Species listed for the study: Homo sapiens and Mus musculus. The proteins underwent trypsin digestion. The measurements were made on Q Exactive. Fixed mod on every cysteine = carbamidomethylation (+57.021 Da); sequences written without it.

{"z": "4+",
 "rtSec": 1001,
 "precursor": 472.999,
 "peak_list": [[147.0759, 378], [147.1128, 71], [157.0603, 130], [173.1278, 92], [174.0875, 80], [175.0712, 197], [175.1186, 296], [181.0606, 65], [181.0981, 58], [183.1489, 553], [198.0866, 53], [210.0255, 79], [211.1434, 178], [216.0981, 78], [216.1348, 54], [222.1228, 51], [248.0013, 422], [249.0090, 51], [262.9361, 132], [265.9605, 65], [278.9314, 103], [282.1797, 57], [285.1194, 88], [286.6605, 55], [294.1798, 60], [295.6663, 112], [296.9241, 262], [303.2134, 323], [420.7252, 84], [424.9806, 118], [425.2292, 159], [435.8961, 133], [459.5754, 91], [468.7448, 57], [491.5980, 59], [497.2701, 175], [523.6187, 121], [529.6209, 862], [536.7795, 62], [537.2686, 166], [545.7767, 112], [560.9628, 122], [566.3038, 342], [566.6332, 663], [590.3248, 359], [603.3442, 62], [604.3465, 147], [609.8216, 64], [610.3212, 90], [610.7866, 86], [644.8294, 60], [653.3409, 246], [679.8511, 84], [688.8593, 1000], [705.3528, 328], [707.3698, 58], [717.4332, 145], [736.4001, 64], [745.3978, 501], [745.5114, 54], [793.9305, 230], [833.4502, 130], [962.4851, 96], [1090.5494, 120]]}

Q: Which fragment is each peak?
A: 147.0759: a2, 157.0603: b2-H2O, 175.0712: b2, 175.1186: y1, 183.1489: PL-CO internal, 198.0866: SQ-H2O internal, 211.1434: PL internal, 216.0981: SQ internal, 216.1348: SK internal, 282.1797: PLA internal, 285.1194: b3-H2O, 286.6605: y5-H2O++, 295.6663: y5++, 303.2134: y2, 435.8961: y11+++, 459.5754: y12+++, 468.7448: precursor-NH3++++, 497.2701: y13+++, 529.6209: y14+++, 537.2686: y9-NH3++, 545.7767: y9++, 590.3248: y5, 609.8216: y10++, 610.3212: y10++ iso1, 644.8294: y11-NH3++, 653.3409: y11++, 679.8511: y12-H2O++, 688.8593: y12++, 705.3528: y6, 736.4001: y13-H2O++, 745.3978: y13++, 793.9305: y14++, 833.4502: y7, 962.4851: y8, 1090.5494: y9

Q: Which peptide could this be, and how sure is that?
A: SSQPLASKQEKDGTEKR
P(correct): 0.99
Other possibilities: -

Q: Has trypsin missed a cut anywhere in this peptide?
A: 3 left uncut: after K8, K11 and K16.

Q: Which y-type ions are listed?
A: y1, y2, y5, y6, y7, y8, y9, y10, y11, y12, y13 and y14.

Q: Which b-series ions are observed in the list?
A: b2.

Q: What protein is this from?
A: High mobility group protein HMG-I/HMG-Y (HMGA1, P17096, Homo sapiens), residues 8 to 24; number of other genes with the same peptide: 2.